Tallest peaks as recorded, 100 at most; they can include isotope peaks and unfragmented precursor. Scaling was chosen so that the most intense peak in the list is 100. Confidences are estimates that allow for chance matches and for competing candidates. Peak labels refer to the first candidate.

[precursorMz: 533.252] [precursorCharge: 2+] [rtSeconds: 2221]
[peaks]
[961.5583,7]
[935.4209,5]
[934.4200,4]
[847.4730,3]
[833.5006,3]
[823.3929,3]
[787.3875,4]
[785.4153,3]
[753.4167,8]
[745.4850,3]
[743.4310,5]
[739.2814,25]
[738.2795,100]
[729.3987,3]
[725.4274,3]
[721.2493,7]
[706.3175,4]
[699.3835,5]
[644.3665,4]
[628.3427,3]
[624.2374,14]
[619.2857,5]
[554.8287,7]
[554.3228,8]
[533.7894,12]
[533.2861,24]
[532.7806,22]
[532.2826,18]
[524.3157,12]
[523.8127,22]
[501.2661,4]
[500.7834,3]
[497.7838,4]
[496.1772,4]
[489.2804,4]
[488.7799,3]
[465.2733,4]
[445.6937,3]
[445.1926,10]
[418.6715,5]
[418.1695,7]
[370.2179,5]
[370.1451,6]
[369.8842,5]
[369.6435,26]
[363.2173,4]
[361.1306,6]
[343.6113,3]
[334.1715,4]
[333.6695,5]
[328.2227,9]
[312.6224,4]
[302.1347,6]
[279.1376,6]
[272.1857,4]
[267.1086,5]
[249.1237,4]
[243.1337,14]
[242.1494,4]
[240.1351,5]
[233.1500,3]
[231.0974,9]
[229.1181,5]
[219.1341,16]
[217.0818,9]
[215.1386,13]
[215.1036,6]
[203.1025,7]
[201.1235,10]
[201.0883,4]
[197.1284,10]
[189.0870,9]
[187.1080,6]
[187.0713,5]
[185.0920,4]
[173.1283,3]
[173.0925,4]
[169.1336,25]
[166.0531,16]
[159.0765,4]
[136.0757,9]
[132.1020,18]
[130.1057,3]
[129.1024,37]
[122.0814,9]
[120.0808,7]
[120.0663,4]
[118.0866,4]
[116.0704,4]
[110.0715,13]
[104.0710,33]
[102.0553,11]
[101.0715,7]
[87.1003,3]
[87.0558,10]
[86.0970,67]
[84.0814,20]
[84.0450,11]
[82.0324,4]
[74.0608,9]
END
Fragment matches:
132.1020 → y1
328.2227 → y3
267.1086 → b2
496.1772 → b4
624.2374 → b5
312.6224 → b5++
738.2795 → b6
369.6435 → b6++
418.1695 → b7++
721.2493 → b6-NH3
361.1306 → b6-NH3++
84.0450 → imm E-H2O
86.0970 → imm L/I
87.0558 → imm N
101.0715 → imm Q
102.0553 → imm E
110.0715 → imm H
87.1003 → imm L/I iso1
370.1451 → b6++ iso1
418.6715 → b7++ iso1
739.2814 → b6 iso1
Peptide call: HENDQNPVL
Reliability: very strong, 99%
Molecular formula: C44H68N14O17; Calculated mass: 1064.4887 Da; Bonds covered: 6 of 8; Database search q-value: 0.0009; Protein match: WD repeat-containing protein 35 (WDR35, Q9P2L0); Position in protein: 241-249; Taxon: Homo sapiens; Residues whose order the peaks leave open: H1-E2, N3-D4

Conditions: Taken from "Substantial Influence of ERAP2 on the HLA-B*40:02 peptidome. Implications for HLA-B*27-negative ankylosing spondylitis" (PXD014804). Sample source (organism): Homo sapiens. Sample details: strain: HMy2.C1R transfected with HLA-B*40:02; material: B lymphoblastoid cells; extract: HLA class I-bound peptides (W6/32 immunoaffinity, acid elution). Enzyme field: none; sample not digested. Fragment spectra were generated by HCD and measured on Q Exactive.